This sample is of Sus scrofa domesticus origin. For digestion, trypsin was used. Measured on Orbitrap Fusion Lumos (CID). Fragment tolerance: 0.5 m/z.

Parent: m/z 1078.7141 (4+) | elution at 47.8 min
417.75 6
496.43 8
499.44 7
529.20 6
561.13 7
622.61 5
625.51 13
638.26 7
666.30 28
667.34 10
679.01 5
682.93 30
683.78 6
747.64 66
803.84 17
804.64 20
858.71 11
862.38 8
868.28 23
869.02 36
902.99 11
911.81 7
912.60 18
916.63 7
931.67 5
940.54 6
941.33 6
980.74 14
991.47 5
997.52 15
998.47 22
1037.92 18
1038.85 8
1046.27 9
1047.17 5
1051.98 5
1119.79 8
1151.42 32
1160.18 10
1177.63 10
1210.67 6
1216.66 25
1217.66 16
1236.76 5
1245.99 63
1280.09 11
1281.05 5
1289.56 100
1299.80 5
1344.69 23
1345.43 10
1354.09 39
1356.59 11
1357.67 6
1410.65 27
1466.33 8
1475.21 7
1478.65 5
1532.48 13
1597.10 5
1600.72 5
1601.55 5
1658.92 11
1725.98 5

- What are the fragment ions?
  - b(7)(2+), 496.43
- y(7)(2+), 499.44
- b(3), 529.20
- b(9)(2+), 625.51
- a(4), 638.26
- b(4), 666.30
- b(4) iso1, 667.34
- y(10)(2+), 679.01
- b(10)(2+), 682.93
- b(11)(2+), 747.64
- b(12)(2+), 803.84
- y(13)(2+), 858.71
- b(6), 862.38
- b(13)(2+), 868.28
- y(22)(3+) or b(14)-18(2+), 902.99
- b(14)(2+), 911.81
- b(7), 991.47
- y(7), 997.52
- y(16)(2+), 1037.92
- b(18)(2+), 1119.79
- y(20)(2+), 1245.99
- y(21)-18(2+), 1280.09
- y(22)-18(2+), 1344.69
- y(10) or b(22)(2+), 1356.59
- b(24)(2+), 1478.65
- y(25)(2+), 1532.48
- y(26)(2+), 1597.10
- y(28)(2+), 1725.98

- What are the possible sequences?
  [TMT6plex]-ELGHPVEEEDELESGDQDDEDDEDEDDGK[TMT6plex]EQGHI, 99%

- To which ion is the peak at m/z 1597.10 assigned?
  m/z 1597.10: y(26)(2+), the last 26 residues (EDELESGDQDDEDDEDEDDGKEQGHI), charge 2+.

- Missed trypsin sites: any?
  1 missed, following K29.

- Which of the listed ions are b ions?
  b3, b4, b6, b7, b9, b10, b11, b12, b13, b14, b18 and b24.

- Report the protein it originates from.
  General vesicular transport factor p115 (A0A480JSR1), residues 941 to 974 (shared; other genes: 3).